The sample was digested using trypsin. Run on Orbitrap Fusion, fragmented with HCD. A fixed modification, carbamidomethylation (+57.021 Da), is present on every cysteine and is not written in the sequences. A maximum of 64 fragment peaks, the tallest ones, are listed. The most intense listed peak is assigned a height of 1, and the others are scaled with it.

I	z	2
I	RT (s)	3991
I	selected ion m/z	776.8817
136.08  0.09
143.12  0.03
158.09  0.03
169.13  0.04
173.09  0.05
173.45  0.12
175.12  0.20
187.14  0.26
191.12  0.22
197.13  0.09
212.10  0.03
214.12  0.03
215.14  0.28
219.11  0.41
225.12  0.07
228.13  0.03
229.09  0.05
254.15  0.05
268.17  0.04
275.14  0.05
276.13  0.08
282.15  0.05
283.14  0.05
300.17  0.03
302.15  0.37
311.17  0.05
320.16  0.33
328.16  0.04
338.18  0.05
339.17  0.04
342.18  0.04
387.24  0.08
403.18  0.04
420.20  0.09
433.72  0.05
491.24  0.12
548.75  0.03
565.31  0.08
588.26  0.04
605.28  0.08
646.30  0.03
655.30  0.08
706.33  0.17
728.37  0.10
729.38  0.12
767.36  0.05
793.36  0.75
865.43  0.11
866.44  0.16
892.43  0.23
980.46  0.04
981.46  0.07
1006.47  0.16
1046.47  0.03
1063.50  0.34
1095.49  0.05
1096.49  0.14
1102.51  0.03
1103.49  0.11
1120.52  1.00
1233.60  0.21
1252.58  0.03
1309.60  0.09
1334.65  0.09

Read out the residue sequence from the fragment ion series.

From precursor m/z 776.8817 and charge 2+, the neutral mass comes to 1551.749 Da.

Start at 19.018 (water plus a proton) and follow the y series from the C-terminus:
y1 175.12: +156.10 = R
y(n) 420.20: +245.08 = maybe M + N; order not shown
y(n) 491.24: +71.04 = A
y(n) 605.28: +114.04 = N
y(n) 706.33: +101.05 = T
y(n) 793.36: +87.03 = S
y(n) 892.43: +99.07 = V
y(n) 1006.47: +114.04 = N
y(n) 1063.50: +57.03 = G
y(n) 1120.52: +57.02 = G
y(n) 1233.60: +113.08 = L/I
y(n) 1334.65: +101.05 = T
Spacing between the final y ion and MH+: 218.11 = maybe A + F; order not shown

b ladder, read from the N-terminal end, beginning with a proton (1.007):
b2 219.11: +218.10 = maybe A + F; order not shown
b3 320.16: +101.05 = T

Sequence with mass gaps: [gap 218.10]TLGGNVSTNA[gap 245.08]R. Leu and Ile weigh the same, so both are written L.

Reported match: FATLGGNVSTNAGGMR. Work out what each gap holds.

The gap of 218.10 is FA, calculated 218.106.
The gap of 245.08 is GGM, calculated 245.083.
Calculated mass 1551.746 Da; observed 1551.749 Da.

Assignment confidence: 0.99
Peaks accounted for: [(158.09, "y1-NH3"), (173.09, "int. AT"), (175.12, "y1"), (187.14, "int. TL-CO"), (191.12, "a2"), (197.13, "int. TL-H2O"), (214.12, "int. NV"), (215.14, "int. TL"), (219.11, "b2"), (228.13, "int. LGG"), (229.09, "int. GGN"), (302.15, "b3-H2O"), (320.16, "b3"), (328.16, "int. GGNV"), (342.18, "int. LGGN"), (403.18, "y4-NH3"), (420.20, "y4"), (491.24, "y5"), (588.26, "y6-NH3"), (605.28, "y6"), (706.33, "y7"), (793.36, "y8"), (892.43, "y9"), (1006.47, "y10"), (1046.47, "y11-NH3"), (1063.50, "y11"), (1102.51, "y12-H2O"), (1103.49, "y12-NH3"), (1120.52, "y12"), (1233.60, "y13"), (1334.65, "y14")]
Likely interfering peptide: ELGGVDDHYNLYR, 2+, precursor 775.87. Ions: y2 338.18, y4 565.31, y5 728.37, y6 865.43, y7 980.46, y8 1095.49